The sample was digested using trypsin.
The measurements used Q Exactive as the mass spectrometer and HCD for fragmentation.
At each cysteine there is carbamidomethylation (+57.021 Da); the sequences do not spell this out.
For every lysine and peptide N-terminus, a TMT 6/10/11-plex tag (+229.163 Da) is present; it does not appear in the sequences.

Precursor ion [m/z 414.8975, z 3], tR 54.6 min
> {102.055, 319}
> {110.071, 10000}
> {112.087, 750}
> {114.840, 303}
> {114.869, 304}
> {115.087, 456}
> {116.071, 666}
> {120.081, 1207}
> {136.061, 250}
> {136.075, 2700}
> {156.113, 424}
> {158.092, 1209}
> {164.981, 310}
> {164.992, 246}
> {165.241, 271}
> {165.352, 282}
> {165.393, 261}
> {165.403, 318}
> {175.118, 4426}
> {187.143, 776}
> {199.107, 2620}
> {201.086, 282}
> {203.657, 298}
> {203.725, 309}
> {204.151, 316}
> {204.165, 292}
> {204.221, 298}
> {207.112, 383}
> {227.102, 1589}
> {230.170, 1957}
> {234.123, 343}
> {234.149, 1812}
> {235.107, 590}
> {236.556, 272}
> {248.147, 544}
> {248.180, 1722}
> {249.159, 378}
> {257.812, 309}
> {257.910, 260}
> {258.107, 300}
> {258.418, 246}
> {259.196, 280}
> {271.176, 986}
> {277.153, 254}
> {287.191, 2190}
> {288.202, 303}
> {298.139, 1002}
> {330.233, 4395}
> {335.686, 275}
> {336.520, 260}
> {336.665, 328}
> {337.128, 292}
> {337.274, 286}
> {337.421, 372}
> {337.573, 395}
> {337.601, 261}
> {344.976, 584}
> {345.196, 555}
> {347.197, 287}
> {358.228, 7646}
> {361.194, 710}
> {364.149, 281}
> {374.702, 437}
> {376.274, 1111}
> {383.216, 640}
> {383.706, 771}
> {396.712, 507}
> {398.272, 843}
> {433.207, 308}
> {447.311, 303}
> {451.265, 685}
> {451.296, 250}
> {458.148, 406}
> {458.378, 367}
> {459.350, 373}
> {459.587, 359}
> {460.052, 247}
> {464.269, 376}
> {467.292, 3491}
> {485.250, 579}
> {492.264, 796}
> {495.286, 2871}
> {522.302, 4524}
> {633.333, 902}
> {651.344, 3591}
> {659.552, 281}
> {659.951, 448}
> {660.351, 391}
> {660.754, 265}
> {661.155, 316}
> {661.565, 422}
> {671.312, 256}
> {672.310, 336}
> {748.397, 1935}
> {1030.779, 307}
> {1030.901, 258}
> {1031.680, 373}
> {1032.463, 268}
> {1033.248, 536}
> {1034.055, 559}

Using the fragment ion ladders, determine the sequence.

Precursor neutral mass is 1241.671 Da (m/z 414.8975, charge state 3+).

y series, C-terminal end first, starting from the mass of water plus a proton (19.018):
y1 175.118: +156.100 = R
y2 288.202: +113.084 = L/I
y3 451.265: +163.063 = Y
y4 522.302: +71.037 = A
y5 651.344: +129.042 = E
y6 748.397: +97.053 = P
The last y ion falls 494.28 short of MH+, which corresponds to a gap that fits H + Q, after taking off the terminal +229.16 (order open)

The b ladder begins at 1.007 (a proton) and is read from the N-terminus:
b1 287.191: +286.184 = G with the terminal +229.16
b2 358.228: +71.037 = A
b3 495.286: +137.058 = H

The peptide matched here is GAHPEAYLR; its mass is calculated as 1241.672 Da. The steps do not tell L from I, so the letters chosen there are not shown by the ladders.

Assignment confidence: 99%
Annotation: 102.055: imm E, 110.071: imm H, 112.087: imm R-17, 136.075: imm Y, 158.092: y1-17, 175.118: y1, 199.107: internal PE-28, 201.086: internal EA, 207.112: internal AY-28, 227.102: internal PE, 230.170: intact tag, 235.107: internal AY, 248.147: b3(2+), 249.159: internal YL-28, 259.196: a1, 271.176: y2-17, 277.153: internal YL, 287.191: b1, 288.202: y2, 298.139: internal PEA, 330.233: a2, 358.228: b2, 361.194: b5(2+), 364.149: internal EAY, 374.702: y6(2+), 396.712: b6(2+), 451.265: y3, 467.292: a3, 495.286: b3, 522.302: y4, 633.333: y5-18, 651.344: y5, 748.397: y6